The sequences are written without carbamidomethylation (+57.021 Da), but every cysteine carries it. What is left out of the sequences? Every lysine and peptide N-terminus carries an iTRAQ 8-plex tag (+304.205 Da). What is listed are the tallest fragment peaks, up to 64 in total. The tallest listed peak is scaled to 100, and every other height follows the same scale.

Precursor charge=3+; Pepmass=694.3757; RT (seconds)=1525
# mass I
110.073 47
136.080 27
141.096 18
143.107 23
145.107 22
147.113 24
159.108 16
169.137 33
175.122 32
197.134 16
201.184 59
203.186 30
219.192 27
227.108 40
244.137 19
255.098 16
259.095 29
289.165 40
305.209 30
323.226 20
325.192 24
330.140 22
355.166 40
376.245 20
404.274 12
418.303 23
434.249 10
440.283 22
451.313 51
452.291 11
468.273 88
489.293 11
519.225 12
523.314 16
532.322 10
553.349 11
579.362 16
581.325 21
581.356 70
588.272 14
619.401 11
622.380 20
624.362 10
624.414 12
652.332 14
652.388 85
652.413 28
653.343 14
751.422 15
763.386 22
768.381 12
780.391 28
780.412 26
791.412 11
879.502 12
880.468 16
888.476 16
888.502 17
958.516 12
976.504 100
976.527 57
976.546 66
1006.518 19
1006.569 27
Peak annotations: {"y1": 175.12, "y6": 652.33, "y7": 780.39, "y9": 976.53, "b1": 468.27, "b2": 581.36, "b3": 652.39, "b6": 1006.57, "y2-H2O": 244.14, "y7-NH3": 763.39, "y9-H2O": 958.52, "a1": 440.28, "a3": 624.41, "tag ion": 305.21}
First choice: YIAPEQVPVQYGGLSR - high
Molecular formula: C88[13C]7H149N24[15N]O27 | Calculated monoisotopic mass: 2080.1260 Da | Error: -9.9 ppm | Matched intensity: 30% | Bond coverage: 8 of 15 | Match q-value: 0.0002 | Measured neutral mass: 2080.105 Da | Order taken from the database: P4-Q6, P8-V9, Y11-S15

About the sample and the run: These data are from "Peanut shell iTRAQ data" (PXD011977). organism=Arachis hypogaea. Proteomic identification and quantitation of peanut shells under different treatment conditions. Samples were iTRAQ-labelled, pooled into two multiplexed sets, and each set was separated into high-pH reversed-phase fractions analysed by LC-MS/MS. Sample details: run type: fraction series; material: shell; extract: high-pH reversed-phase peptide fraction; itraq channels: mixed treatment conditions. The peptides result from digestion with trypsin. These spectra were measured on TripleTOF 5600.